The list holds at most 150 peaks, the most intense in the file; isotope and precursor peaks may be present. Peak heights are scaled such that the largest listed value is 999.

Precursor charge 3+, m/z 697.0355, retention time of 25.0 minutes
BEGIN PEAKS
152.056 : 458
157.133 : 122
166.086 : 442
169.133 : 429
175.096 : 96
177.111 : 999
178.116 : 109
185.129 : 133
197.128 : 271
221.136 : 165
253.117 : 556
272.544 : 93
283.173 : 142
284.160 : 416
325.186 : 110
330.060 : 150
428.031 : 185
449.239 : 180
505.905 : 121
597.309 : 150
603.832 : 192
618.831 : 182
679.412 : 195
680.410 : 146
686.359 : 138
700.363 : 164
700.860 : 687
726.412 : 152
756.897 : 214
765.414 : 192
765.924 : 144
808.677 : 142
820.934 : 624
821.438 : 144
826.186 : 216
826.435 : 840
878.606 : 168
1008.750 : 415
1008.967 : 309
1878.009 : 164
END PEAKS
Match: FAAHGLKPAGTQGYLQPVSF, probability 90%
Chemical formula: C98H145N25O26
Mass error: +2.6 ppm
Explained intensity: 30%
Bonds covered: 7 of 19
From protein: M28-family zinc peptidase (CCNA_02662, A0A0H3CB63)
Position in protein: 68-87
Observed mass: 2088.085 Da
Specificity: one end was not made by the enzyme
Order not shown by the fragments: F1-L6, K7-G13, P17-V18
Ions assigned: [(166.086, "y1"), (253.117, "y2"), (284.160, "int PVS"), (325.186, "int QPV"), (449.239, "y4"), (597.309, "b6"), (618.831, "b13(2+)"), (700.363, "b14(2+)"), (756.897, "b15(2+)"), (820.934, "b16(2+)"), (821.438, "b16(2+)+i")]

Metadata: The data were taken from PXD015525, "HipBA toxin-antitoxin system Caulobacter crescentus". Sample organism: Caulobacter vibrioides NA1000. Protein digestion was performed with trypsin. Measured on Q Exactive (HCD).